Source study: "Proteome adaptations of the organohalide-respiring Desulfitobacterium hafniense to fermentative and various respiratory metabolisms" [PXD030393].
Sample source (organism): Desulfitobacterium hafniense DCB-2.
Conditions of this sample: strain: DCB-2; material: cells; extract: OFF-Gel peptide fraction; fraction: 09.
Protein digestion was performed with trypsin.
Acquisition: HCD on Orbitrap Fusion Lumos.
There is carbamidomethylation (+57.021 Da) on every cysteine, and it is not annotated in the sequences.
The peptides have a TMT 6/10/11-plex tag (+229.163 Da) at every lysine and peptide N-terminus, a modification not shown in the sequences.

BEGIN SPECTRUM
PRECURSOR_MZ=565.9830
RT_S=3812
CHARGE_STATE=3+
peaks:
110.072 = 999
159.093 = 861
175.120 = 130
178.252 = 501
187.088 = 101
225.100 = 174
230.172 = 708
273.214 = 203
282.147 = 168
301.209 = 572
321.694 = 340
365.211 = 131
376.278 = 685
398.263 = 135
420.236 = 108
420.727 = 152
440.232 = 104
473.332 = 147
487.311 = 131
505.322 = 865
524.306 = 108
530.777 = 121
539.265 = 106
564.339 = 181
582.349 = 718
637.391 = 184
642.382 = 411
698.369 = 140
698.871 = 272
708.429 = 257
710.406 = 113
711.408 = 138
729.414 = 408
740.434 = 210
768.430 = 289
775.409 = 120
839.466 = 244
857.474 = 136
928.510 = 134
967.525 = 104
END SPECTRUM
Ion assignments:
- Imm-H, 110.072
- Imm-W, 159.093
- SH internal, 225.100
- tag ion, 230.172
- a1, 273.214
- PPS internal, 282.147
- b1, 301.209
- y3(2+), 321.694
- y4(2+), 365.211
- y1, 376.278
- b2, 398.263
- y5-18(2+), 420.236
- y5-17(2+), 420.727
- y2-18, 487.311
- y2, 505.322
- PPSWA internal, 539.265
- b4-18, 564.339
- b4, 582.349
- y3, 642.382
- y10(2+), 698.369
- y4-18, 711.408
- y4, 729.414
- a5, 740.434
- b5, 768.430
- b6, 839.466
- y5, 857.474
- y6, 928.510
- b7, 967.525
Possible sequences:
  APPSWAQSHEK (prob. 99%)
Mods: only the fixed ones
Formula: C71[13C]8H120N18[15N]2O21
Theoretical neutral mass: 1694.9146 Da
Mass error: +7.4 ppm
Explained intensity: 81%
Bonds covered: 9 of 10
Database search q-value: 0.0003
Taxon: Desulfitobacterium hafniense
Observed mass: 1694.927 Da
Residues the ladder does not order: P3-S4